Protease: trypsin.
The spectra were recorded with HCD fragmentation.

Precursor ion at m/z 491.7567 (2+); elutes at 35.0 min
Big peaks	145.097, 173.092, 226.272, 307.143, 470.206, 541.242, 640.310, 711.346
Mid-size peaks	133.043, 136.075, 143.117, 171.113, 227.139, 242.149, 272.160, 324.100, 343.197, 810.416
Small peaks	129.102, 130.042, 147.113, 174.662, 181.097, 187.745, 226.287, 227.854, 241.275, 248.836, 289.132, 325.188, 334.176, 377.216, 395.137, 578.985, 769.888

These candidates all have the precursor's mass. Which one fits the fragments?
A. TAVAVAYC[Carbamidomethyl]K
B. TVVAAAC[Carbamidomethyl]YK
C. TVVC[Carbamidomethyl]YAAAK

TAVAVAYC[Carbamidomethyl]K, choice A. The matched b and y ions number 10 for A, 3 for B and 1 for C.

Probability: 0.99
Ions assigned: 173.092 -> b2, 145.097 -> a2, 711.346 -> y6, 307.143 -> y2, 640.310 -> y5, 541.242 -> y4, 470.206 -> y3, 810.416 -> y7, 272.160 -> b3, 143.117 -> internal AV-CO, 171.113 -> internal AV, 242.149 -> internal AVA, 136.075 -> imm Y, 133.043 -> imm C(cam), 324.100 -> internal YC[Carbamidomethyl], 343.197 -> b4, 289.132 -> y2-H2O, 147.113 -> y1, 395.137 -> internal AYC[Carbamidomethyl], 129.102 -> y1-H2O, 334.176 -> internal VAY, 325.188 -> b4-H2O